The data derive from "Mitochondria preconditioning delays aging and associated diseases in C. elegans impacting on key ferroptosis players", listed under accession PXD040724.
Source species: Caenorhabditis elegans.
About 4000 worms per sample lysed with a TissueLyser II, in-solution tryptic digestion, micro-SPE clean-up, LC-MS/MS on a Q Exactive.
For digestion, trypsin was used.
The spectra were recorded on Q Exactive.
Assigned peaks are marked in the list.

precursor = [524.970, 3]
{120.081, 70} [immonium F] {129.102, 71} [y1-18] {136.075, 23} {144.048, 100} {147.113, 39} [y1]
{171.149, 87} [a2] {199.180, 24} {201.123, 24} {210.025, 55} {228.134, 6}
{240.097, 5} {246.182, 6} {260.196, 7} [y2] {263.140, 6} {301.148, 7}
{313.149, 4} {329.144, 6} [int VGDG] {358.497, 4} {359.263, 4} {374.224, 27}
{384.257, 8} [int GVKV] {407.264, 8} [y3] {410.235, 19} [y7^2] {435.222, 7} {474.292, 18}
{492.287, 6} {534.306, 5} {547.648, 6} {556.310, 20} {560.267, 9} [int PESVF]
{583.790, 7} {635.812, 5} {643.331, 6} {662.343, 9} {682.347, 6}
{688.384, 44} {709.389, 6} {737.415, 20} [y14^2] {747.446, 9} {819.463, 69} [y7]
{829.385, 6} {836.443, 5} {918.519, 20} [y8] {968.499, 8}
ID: VVGDGVKVPESVFIK
ID confidence: probable
Could also be: none in contention
PTMs: none
Matched intensity: 48%
Backbone bonds with an ion: 6 of 14
Protein's organism: Caenorhabditis elegans
Order taken from the database: V2-K7, P9-V12